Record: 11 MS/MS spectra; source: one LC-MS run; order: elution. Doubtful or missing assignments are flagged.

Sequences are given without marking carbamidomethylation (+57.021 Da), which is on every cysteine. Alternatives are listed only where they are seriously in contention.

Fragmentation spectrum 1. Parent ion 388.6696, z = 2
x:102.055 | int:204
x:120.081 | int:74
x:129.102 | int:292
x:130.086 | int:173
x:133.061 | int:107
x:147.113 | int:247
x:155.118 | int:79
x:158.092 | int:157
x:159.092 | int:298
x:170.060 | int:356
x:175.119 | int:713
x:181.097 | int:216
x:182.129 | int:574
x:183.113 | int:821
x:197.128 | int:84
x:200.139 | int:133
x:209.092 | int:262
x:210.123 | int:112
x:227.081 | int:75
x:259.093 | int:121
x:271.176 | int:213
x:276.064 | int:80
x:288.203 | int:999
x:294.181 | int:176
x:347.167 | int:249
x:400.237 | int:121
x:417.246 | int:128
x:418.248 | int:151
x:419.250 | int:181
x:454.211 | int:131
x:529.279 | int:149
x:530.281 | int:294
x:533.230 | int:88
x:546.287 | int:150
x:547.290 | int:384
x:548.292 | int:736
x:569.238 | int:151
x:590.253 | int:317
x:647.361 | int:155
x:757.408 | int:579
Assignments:
  175.119 y1 +R
  347.167 y3 +GD
  533.230 y5 +AD
  590.253 y6 +G
  158.092 y1-NH3
  159.092 immonium W
Leading candidate: WGADGDR
Confidence: 80%
Close rivals: something else (20%)

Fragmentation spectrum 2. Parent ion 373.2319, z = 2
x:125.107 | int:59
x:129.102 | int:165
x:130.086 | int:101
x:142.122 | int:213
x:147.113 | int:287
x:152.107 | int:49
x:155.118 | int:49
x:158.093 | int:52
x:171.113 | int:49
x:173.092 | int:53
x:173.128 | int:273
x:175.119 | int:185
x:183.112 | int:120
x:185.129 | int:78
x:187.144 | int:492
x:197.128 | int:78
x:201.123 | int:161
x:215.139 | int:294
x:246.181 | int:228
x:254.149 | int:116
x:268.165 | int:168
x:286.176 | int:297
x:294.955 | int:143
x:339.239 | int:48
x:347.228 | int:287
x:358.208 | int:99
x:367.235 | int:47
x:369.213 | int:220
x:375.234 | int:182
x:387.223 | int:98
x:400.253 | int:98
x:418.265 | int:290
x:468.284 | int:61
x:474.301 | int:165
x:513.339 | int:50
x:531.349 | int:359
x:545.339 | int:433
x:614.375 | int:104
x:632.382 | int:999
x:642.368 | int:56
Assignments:
  175.119 y1 +R
  375.234 y3 +SL
  474.301 y4 +V
  545.339 y5 +A
  201.123 b2 +LS
  158.093 y1-NH3
  358.208 y3-NH3
  183.112 b2-H2O
  254.149 b3-H2O
  173.128 a2
Leading candidate: LSAVSLR
Confidence: 90%
Mods: none; Precursor error: -0.2 ppm; Cleavages seen: 4 of 6

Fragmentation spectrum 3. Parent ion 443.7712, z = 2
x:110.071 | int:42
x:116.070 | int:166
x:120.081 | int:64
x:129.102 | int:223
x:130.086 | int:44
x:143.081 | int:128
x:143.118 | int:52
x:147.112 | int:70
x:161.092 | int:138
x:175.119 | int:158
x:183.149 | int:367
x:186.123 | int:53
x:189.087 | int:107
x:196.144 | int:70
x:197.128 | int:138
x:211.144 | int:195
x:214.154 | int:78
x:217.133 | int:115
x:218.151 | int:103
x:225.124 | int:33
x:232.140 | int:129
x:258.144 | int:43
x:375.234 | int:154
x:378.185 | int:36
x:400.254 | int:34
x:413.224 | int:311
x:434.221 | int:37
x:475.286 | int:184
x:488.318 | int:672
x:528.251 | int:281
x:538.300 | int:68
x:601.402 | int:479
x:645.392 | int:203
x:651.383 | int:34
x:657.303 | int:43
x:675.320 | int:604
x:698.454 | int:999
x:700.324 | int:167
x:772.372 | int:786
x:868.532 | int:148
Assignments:
  147.112 y1 +K
  218.151 y2 +A
  475.286 y5 +SGI
  645.392 y7 +GL
  129.102 y1-H2O
  130.086 y1-NH3
  225.124 b2-NH3
  538.300 b6-H2O
  651.383 b7-H2O
  214.154 a2
Leading candidate: QLGLSGIAK
Confidence: 85%
Close rivals: something else (15%)
Mods: none; Precursor error: -0.6 ppm; Cleavages seen: 4 of 8

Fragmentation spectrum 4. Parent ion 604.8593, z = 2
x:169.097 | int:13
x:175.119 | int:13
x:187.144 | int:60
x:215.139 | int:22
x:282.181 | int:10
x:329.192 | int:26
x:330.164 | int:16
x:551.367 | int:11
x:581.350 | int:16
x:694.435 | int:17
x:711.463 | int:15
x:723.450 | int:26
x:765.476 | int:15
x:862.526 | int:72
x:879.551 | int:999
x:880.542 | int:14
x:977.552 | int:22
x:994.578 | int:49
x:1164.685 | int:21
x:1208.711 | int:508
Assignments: nothing assigned
Leading candidate: no peptide assigned

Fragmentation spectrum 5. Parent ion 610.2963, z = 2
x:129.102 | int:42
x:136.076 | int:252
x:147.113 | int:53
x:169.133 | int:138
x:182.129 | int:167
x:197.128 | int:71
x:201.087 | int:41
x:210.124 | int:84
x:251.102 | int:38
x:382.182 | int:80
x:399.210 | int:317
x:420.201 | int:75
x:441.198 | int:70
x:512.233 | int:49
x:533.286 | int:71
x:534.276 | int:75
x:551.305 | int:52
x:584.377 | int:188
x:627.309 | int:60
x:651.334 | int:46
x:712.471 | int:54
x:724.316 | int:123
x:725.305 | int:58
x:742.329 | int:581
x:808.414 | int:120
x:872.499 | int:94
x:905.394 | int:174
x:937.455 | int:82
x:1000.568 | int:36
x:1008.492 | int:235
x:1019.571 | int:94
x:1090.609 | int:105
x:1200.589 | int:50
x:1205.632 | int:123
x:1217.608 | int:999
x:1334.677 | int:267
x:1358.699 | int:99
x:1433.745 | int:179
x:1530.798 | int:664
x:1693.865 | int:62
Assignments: nothing assigned
Leading candidate: no peptide assigned
Several fragments fit a peptide of similar m/z: QRNPMDYPVEDAFCKPQLVK (4+, m/z 609.55): y1 147.113, b3 399.210, y5 584.377, y6 712.471, b6 742.329, y7 872.499, b7 905.394, y8 1019.571, y9 1090.609, y10 1205.632, y11 1334.677, y12 1433.745, y13 1530.798, y14 1693.865

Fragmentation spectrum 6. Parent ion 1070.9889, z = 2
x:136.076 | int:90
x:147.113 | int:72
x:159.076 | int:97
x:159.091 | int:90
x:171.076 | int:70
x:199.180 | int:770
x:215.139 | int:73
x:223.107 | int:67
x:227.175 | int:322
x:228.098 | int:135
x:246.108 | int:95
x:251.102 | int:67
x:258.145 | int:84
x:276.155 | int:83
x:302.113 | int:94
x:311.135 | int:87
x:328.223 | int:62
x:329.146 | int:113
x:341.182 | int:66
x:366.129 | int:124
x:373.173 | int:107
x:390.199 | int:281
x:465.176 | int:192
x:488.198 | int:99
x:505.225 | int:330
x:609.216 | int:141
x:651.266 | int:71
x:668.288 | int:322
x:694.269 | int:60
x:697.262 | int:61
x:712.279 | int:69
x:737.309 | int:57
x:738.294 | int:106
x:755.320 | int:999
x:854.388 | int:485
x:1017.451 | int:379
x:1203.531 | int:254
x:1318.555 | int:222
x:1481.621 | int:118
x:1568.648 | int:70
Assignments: nothing assigned
Leading candidate: unknown

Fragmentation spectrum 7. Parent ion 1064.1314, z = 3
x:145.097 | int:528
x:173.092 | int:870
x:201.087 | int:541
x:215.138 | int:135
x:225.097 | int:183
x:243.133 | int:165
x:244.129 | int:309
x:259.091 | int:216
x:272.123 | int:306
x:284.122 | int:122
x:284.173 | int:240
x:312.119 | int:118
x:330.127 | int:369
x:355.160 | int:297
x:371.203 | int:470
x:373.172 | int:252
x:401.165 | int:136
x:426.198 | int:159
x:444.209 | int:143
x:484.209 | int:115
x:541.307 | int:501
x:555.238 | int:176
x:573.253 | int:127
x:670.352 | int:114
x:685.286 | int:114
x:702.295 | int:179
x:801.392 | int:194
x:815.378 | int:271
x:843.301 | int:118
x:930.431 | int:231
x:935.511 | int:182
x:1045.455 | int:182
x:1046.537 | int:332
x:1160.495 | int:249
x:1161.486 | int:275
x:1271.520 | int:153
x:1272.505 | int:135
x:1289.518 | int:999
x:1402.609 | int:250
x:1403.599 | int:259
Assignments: nothing assigned
Leading candidate: no reliable match

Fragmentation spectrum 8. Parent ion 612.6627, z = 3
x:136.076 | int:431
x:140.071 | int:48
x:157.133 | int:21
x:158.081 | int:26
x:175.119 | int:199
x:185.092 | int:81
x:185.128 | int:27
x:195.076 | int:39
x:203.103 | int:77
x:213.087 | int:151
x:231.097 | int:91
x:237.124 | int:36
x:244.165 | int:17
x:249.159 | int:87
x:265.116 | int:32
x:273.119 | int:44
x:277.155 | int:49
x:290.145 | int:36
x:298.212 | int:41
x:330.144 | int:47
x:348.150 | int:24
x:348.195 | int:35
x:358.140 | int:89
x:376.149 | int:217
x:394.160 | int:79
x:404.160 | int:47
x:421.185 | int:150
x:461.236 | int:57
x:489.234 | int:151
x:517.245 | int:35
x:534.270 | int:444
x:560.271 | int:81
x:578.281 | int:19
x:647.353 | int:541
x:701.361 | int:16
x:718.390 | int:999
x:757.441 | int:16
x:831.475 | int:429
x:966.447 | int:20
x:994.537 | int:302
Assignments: nothing assigned
Leading candidate: unidentified

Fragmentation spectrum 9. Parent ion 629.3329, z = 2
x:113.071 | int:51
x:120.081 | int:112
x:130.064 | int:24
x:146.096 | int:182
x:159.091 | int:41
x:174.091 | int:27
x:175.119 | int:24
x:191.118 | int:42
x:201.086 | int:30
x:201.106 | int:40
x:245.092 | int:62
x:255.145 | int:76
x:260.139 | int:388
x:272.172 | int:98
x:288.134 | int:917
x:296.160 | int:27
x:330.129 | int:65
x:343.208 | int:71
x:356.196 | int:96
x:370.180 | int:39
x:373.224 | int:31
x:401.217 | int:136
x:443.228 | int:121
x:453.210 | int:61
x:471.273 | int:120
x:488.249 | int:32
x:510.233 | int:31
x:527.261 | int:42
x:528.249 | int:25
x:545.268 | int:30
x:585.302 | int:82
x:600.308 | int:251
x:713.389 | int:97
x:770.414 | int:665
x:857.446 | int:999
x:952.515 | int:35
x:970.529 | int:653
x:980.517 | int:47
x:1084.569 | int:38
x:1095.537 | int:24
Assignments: nothing assigned
Leading candidate: no peptide assigned

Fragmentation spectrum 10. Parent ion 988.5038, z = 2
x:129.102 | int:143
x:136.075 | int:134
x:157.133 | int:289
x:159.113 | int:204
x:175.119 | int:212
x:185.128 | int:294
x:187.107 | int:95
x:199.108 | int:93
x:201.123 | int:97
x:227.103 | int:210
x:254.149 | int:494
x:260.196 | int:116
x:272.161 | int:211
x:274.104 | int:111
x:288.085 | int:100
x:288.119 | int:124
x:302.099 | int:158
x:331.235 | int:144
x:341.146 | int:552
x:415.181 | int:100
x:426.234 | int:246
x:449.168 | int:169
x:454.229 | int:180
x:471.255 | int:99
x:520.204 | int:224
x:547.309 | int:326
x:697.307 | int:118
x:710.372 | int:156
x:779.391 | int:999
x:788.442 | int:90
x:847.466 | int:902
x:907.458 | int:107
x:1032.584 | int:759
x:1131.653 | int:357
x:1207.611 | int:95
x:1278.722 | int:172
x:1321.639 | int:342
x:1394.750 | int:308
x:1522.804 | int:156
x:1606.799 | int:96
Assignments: nothing assigned
Leading candidate: not identified

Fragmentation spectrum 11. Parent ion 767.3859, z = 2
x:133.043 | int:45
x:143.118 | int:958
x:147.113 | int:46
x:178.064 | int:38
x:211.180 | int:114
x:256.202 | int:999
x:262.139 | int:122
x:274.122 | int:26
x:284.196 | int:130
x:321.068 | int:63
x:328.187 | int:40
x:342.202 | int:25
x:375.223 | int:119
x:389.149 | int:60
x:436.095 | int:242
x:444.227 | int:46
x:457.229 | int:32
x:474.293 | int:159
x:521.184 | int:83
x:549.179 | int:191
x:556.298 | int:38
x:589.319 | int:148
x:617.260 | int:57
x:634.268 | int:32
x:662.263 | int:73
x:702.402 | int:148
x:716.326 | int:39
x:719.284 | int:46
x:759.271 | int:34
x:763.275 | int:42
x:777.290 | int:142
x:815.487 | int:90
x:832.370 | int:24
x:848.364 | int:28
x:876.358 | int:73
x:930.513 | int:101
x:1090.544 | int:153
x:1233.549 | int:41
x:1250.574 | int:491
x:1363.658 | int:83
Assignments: nothing assigned
Leading candidate: no reliable match

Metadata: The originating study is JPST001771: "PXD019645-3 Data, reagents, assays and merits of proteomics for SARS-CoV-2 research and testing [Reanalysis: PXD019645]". Sample details: material: cells. Peptides were generated by digestion with trypsin. Instrument used: Orbitrap Fusion Lumos.